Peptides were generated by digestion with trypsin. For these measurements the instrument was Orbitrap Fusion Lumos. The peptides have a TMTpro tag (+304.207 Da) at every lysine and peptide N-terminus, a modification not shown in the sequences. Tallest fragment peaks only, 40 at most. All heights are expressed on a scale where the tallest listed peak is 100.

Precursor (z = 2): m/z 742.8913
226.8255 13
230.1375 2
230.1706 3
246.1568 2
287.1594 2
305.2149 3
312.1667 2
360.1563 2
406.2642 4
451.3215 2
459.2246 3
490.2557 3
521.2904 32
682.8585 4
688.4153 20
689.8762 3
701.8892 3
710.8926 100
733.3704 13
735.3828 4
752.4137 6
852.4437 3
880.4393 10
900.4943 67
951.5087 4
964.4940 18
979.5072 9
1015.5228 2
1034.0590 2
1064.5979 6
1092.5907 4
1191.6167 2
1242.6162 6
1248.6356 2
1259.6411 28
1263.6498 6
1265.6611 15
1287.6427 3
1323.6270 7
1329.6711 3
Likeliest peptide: TDPDFVIM[+15.9949]AR
P(correct): 99%
Close rivals: nothing close
Mods: oxidation on M8; Share of listed intensity explained: 74%; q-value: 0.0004; Precursor neutral mass: 1483.768 Da
Annotated peaks:
| m/z | ion |
|---|---|
| 246.1568 | y2 +AR |
| 752.4137 | y6 |
| 964.4940 | y8 +PD |
| 406.2642 | b1 +T |
| 521.2904 | b2 +D |
| 733.3704 | b4 +PD |
| 880.4393 | b5 +F |
| 979.5072 | b6 +V |
| 1092.5907 | b7 +I |
| 688.4153 | y6-CH4SO |
| 735.3828 | y6-NH3 |
| 900.4943 | y8-CH4SO |
| 1015.5228 | y9-CH4SO |
| 852.4437 | a5 |
| 951.5087 | a6 |
| 1064.5979 | a7 |
| 710.8926 | p-CH4SO^2 |
| 360.1563 | int(PDF) |
| 459.2246 | int(PDFV) |
| 305.2149 | whole tag |